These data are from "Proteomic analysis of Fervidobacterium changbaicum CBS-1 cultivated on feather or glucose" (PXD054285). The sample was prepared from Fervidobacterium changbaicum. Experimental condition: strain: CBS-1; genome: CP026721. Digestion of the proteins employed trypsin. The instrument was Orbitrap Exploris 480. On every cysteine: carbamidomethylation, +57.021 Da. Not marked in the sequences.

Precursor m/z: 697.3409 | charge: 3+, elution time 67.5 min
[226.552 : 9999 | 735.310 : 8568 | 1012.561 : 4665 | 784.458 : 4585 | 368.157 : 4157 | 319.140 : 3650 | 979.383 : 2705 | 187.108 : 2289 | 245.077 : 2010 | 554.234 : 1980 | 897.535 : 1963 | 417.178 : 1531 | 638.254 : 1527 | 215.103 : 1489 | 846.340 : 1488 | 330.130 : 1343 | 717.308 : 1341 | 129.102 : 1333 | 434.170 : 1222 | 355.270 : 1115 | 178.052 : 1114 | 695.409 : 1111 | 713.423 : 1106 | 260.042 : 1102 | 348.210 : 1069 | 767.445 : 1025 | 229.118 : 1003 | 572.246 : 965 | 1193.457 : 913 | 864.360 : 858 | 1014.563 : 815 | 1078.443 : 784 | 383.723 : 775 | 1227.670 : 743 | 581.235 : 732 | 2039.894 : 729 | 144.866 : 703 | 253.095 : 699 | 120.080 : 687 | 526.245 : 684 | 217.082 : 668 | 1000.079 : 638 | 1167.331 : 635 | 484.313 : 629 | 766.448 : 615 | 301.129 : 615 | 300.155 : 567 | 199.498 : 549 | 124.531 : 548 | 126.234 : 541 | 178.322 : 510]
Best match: KLIEQTAIDVDEPGFDHY (99%)
Precursor error: +0.2 ppm
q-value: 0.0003
Protein: Peptidase S8 (CBS1_04240, A0ABX5QRB4)
Taxon: Fervidobacterium changbaicum
Neutral mass: 2089.001 Da
Matched peaks: imm F at 120.08 | internal-DV-CO at 187.11 | internal-DV at 215.10 | internal-DE-CO at 217.08 | internal-ID at 229.12 | internal-DE at 245.08 | internal-DH at 253.10 | internal-AID at 300.16 | y2-H2O at 301.13 | y2 at 319.14 | internal-DVD at 330.13 | b6-H2O++ at 348.21 | b3 at 355.27 | y6++ at 368.16 | b7-H2O++ at 383.72 | internal-PGFD at 417.18 | y3 at 434.17 | b4 at 484.31 | internal-PGFDH at 554.23 | y4 at 581.24 | y5 at 638.25 | b6-H2O at 695.41 | b6 at 713.42 | y6-H2O at 717.31 | y6 at 735.31 | b7-H2O at 766.45 | b7 at 784.46 | y7-H2O at 846.34 | y7 at 864.36 | b8 at 897.54 | y8 at 979.38 | b9 at 1012.56 | y9 at 1078.44 | y10 at 1193.46